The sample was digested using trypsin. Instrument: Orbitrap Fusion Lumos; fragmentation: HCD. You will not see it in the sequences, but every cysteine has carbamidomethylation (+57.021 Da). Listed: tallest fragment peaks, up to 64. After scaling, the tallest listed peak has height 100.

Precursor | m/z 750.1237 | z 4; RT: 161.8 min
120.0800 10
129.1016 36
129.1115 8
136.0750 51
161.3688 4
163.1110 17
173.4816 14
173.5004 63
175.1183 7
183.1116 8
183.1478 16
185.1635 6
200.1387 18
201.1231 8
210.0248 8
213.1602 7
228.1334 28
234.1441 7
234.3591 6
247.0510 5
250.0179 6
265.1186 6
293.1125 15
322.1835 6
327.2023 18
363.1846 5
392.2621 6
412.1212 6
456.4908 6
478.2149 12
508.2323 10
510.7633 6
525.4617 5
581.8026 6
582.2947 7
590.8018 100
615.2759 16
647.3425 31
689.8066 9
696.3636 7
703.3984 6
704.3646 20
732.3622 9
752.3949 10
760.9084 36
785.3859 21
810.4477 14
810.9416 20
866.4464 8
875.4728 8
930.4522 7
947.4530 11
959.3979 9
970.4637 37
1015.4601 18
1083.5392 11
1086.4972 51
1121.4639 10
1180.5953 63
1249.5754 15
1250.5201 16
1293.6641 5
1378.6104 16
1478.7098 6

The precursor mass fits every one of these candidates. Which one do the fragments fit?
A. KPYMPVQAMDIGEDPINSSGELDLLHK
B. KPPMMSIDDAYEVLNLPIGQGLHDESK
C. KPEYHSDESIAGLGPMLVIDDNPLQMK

Final answer: B, KPPMMSIDDAYEVLNLPIGQGLHDESK.

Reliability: secure
Identified fragments: y11²⁺ at 590.8018, y11 at 1180.5953, immonium Y at 136.0750, b10 at 1086.4972, y9 at 970.4637, y1-H2O at 129.1016, y14²⁺ at 760.9084, y12²⁺ at 647.3425, internal-LN at 228.1334, y7 at 785.3859, y13²⁺ at 704.3646, b9 at 1015.4601, internal-VLN at 327.2023, internal-LN-CO at 200.1387, y5 at 615.2759, b12 at 1378.6104, internal-YE at 293.1125, b11 at 1249.5754, y15²⁺ at 810.4477, y4 at 478.2149, y10 at 1083.5392, b9²⁺ at 508.2323, y14-NH3²⁺ at 752.3949, b12²⁺ at 689.8066, internal-SI-H2O at 183.1116, internal-SI at 201.1231, y16-NH3²⁺ at 866.4464, y2 at 234.1441, y11-NH3²⁺ at 582.2947, internal-VL at 213.1602, internal-VL-CO at 185.1635, y11-H2O²⁺ at 581.8026, internal-YE-CO at 265.1186, y3 at 363.1846, y12 at 1293.6641